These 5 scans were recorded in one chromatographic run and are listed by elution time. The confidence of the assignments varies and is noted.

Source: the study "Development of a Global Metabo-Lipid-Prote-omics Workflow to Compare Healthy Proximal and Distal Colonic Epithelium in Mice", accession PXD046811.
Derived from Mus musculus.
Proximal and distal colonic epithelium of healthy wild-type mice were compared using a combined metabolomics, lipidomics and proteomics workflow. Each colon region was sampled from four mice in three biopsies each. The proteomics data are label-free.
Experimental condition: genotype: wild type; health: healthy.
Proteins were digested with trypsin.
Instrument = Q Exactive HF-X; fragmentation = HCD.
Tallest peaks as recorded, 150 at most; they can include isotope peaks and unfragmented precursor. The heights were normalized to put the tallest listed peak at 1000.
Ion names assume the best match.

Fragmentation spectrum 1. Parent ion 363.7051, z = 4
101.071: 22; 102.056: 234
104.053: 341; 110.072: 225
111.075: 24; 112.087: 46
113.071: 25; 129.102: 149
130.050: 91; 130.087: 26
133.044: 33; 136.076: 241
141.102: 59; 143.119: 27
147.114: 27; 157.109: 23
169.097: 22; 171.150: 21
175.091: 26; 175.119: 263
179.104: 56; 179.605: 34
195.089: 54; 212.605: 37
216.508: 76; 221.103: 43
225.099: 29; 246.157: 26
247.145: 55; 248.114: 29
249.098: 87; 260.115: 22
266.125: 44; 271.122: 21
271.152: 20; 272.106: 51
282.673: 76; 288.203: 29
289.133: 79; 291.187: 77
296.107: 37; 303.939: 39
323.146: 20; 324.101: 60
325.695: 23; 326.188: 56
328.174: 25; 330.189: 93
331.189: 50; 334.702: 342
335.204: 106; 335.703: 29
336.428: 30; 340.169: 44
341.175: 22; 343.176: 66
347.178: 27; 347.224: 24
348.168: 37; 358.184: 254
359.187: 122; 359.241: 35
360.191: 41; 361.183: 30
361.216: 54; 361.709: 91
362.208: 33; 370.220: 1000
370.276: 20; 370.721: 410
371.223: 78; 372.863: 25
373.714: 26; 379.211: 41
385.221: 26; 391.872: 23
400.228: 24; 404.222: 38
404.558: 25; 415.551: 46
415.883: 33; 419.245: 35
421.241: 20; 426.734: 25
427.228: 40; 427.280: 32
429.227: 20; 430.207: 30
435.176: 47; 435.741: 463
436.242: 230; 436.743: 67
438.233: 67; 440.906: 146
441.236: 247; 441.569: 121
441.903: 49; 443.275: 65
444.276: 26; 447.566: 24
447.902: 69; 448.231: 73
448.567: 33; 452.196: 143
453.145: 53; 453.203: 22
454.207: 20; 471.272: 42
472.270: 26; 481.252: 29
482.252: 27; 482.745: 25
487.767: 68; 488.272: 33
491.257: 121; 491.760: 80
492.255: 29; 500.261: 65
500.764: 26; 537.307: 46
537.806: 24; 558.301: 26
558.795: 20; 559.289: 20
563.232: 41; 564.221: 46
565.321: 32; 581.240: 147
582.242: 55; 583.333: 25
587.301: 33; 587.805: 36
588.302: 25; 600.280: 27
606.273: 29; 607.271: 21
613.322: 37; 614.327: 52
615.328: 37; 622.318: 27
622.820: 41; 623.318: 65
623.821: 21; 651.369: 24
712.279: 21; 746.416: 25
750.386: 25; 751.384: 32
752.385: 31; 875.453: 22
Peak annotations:
147.114: y1 +K
330.189: y5²⁺
746.416: y6 +S
373.714: y6²⁺
875.453: y7 +E
438.233: y7²⁺
487.767: y8²⁺ +V
537.307: y9²⁺ +V
404.222: y10³⁺ +H
379.211: b3 +IQH
129.102: y1-H2O
130.087: y1-NH3
429.227: y7-H2O²⁺
101.071: imm Q
102.056: imm E
110.072: imm H
112.087: imm R-NH3
111.075: imm H M+1
404.558: y10³⁺ M+1
488.272: y8²⁺ M+1
537.806: y9²⁺ M+1
Leading candidate: IQHVVESVRQEK
Estimated confidence: probable, 90%
Next best: nothing close
Likely interfering peptide: RGGSLPAGHQVHGHMLR, 5+, precursor 362.79. Ions: y1 175.119, b3 271.152, y2 288.203, b4 358.184, y3 419.245, b5 471.272, y5 613.322, y6 750.386

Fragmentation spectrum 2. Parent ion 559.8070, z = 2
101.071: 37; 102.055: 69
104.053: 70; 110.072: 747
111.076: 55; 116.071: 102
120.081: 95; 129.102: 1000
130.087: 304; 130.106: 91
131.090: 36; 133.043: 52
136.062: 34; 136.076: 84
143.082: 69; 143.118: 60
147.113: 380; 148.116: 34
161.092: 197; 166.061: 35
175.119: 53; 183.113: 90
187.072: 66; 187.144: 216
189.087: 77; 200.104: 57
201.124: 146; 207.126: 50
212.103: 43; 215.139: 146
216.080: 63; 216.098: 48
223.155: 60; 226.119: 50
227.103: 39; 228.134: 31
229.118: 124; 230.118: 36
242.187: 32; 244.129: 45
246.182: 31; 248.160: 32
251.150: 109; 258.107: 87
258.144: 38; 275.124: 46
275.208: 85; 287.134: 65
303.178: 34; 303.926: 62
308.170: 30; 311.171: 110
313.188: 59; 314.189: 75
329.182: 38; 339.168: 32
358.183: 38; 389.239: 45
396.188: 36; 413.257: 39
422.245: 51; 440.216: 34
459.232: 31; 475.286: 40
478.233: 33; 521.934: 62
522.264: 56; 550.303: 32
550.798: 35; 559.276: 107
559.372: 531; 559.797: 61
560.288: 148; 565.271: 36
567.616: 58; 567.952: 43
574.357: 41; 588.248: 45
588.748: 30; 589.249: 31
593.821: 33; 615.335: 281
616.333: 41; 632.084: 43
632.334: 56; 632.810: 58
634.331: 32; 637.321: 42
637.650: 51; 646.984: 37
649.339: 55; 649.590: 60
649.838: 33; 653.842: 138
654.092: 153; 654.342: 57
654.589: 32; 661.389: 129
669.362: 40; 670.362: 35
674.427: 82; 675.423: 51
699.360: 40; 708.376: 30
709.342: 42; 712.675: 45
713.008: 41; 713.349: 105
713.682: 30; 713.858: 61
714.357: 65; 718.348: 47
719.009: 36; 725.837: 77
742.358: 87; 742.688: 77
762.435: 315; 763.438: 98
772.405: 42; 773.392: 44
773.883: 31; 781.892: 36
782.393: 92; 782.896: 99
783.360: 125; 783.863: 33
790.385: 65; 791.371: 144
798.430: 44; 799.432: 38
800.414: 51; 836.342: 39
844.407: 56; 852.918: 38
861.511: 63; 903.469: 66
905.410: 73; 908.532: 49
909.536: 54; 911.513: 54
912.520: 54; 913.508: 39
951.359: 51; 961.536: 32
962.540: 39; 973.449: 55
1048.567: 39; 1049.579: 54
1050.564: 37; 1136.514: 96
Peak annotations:
147.113: y1 +K
248.160: y2 +T
475.286: y4 +NL
574.357: y5 +V
661.389: y6 +S
762.435: y7 +T
861.511: y8 +V
187.072: b2 +EG
258.107: b3 +A
129.102: y1-H2O
130.087: y1-NH3
339.168: b4-H2O
440.216: b5-H2O
102.055: a1
550.798: parent-H2O²⁺
130.106: y1-H2O M+1
131.090: y1-NH3 M+1
148.116: y1 M+1
763.438: y7 M+1
Leading candidate: EGAVTSVNLTK
Estimated confidence: confident, 99%
Next best: nothing close
Likely interfering peptide: LDADKYENDPELEK, 3+, precursor 560.27. Ions: b2 229.118, y3 389.239, y5 615.335, y7 844.407, y8 973.449, y9 1136.514

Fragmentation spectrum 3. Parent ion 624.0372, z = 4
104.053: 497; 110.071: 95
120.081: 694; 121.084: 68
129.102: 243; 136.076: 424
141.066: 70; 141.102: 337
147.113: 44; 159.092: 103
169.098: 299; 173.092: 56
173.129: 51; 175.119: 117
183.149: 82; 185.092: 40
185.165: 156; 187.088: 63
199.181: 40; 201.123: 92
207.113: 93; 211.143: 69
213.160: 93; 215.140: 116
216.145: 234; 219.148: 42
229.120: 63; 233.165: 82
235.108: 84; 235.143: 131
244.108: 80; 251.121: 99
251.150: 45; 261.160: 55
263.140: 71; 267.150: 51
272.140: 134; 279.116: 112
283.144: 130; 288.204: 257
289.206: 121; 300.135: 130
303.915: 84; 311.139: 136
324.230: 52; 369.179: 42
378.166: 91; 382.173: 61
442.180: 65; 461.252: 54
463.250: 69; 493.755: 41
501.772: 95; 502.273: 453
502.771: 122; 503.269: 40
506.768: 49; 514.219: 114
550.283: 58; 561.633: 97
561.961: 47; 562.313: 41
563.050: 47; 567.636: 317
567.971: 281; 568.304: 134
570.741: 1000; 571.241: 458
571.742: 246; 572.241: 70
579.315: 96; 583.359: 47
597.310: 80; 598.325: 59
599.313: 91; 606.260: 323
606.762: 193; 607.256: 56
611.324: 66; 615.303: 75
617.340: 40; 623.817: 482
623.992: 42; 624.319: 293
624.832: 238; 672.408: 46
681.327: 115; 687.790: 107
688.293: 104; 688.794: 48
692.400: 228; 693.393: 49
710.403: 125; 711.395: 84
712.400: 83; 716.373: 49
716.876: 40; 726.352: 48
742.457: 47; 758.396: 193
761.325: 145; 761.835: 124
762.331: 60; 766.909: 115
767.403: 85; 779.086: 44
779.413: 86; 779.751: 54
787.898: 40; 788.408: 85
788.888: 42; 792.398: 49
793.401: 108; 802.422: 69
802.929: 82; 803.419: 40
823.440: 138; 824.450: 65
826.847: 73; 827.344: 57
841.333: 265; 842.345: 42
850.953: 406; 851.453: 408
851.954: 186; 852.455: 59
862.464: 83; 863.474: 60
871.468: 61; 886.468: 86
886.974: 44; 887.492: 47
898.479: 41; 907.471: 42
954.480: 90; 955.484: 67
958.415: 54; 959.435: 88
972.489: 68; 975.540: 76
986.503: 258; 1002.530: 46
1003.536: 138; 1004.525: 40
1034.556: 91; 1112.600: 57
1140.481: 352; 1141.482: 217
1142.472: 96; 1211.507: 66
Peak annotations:
175.119: y1 +R
1140.481: y8
570.741: y8²⁺
1211.507: y9 +A
606.260: y9²⁺
687.790: y10²⁺ +Y
761.325: y11²⁺ +F
826.847: y12²⁺ +M
710.403: b6
972.489: b8 +MM
369.179: b3-H2O
185.092: b3-H2O²⁺
579.315: b5-H2O
692.400: b6-H2O
823.440: b7-H2O
954.480: b8-H2O
324.230: PLL internal
382.173: FYA internal
442.180: MFY internal
104.053: imm M
120.081: imm F
136.076: imm Y
159.092: imm W
121.084: imm F M+1
571.241: y8²⁺ M+1
571.742: y8²⁺ M+2
572.241: y8²⁺ M+3
606.762: y9²⁺ M+1
688.293: y10²⁺ M+1
688.794: y10²⁺ M+2
824.450: b7-H2O M+1
827.344: y12²⁺ M+1
955.484: b8-H2O M+1
1141.482: y8 M+1
Leading candidate: EEKPLLMMFYAPWC[Carbamidomethyl]SM[Oxidation]C[Carbamidomethyl]KR
Estimated confidence: likely, 80%
Next best: nothing close

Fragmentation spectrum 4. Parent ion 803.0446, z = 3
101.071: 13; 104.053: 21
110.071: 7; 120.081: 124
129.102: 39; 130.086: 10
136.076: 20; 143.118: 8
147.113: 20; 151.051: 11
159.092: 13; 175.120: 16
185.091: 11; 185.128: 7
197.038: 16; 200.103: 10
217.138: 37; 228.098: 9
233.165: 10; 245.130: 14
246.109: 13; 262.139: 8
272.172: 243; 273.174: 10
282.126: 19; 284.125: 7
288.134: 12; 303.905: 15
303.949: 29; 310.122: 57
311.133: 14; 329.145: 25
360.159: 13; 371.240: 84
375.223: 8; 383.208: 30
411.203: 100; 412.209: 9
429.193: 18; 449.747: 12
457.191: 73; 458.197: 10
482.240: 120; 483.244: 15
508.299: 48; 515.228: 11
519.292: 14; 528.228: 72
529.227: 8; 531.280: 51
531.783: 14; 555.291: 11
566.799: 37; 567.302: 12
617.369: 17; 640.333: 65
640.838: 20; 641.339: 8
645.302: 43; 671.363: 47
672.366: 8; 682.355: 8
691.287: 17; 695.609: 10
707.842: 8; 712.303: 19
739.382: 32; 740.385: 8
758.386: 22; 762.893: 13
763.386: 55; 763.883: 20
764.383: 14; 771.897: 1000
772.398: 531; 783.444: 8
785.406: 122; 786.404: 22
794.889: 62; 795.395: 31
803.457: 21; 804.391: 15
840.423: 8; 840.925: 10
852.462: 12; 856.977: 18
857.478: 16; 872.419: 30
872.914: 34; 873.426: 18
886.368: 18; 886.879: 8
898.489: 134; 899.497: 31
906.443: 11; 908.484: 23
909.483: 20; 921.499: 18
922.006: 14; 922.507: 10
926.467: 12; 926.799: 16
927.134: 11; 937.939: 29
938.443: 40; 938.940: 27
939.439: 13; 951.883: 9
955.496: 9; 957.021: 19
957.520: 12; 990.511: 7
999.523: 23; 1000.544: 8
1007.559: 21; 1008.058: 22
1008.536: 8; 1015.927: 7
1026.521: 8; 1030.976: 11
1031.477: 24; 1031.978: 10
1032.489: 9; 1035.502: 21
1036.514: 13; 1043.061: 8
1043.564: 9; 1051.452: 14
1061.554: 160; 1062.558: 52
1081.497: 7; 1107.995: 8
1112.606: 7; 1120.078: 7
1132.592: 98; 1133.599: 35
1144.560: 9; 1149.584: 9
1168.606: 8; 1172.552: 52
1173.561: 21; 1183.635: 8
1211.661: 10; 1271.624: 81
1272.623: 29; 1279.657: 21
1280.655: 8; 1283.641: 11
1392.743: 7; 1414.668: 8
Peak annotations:
147.113: y1 +K
262.139: y2 +D
375.223: y3 +L
908.484: y8
1168.606: y10 +M[Oxidation]I
1283.641: y11 +D
1414.668: y12 +M
707.842: y12²⁺
872.419: y15²⁺ +SEI
937.939: y16²⁺ +M
1030.976: y17²⁺ +W
1081.497: y18²⁺ +T
246.109: b3 +SGT
129.102: y1-H2O
130.086: y1-NH3
840.423: y15-CH4SO²⁺
228.098: b3-H2O
329.145: b4-H2O
515.228: b5-H2O
101.071: imm Q
104.053: imm M
136.076: imm Y
159.092: imm W
840.925: y15-CH4SO²⁺ M+1
872.914: y15²⁺ M+1
909.483: y8 M+1
938.443: y16²⁺ M+1
938.940: y16²⁺ M+2
939.439: y16²⁺ M+3
1031.477: y17²⁺ M+1
1031.978: y17²⁺ M+2
Leading candidate: SGTTWMSEIMDM[Oxidation]IYQGGKLDK
Estimated confidence: likely, 75%
Next best: SGTTWMSEIM[Oxidation]DMIYQGGKLDK (unlikely, 10%)
The doubt is over which residue is modified.

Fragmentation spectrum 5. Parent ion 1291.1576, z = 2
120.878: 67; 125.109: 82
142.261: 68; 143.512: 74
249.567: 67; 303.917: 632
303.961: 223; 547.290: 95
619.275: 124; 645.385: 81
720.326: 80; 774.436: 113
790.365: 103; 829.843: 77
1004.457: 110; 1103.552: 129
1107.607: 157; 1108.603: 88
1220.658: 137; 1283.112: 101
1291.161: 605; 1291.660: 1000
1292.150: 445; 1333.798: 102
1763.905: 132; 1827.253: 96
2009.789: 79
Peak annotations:
645.385: y5
774.436: y6 +E
1107.607: y9 +GYL
1333.798: y11 +IL
1763.905: y15
1004.457: b10
1291.161: parent²⁺
1108.603: y9 M+1
1291.660: parent²⁺ M+1
Leading candidate: VGQTAFDVADEDILGYLEELQKK
Estimated confidence: probable, 90%
Next best: nothing close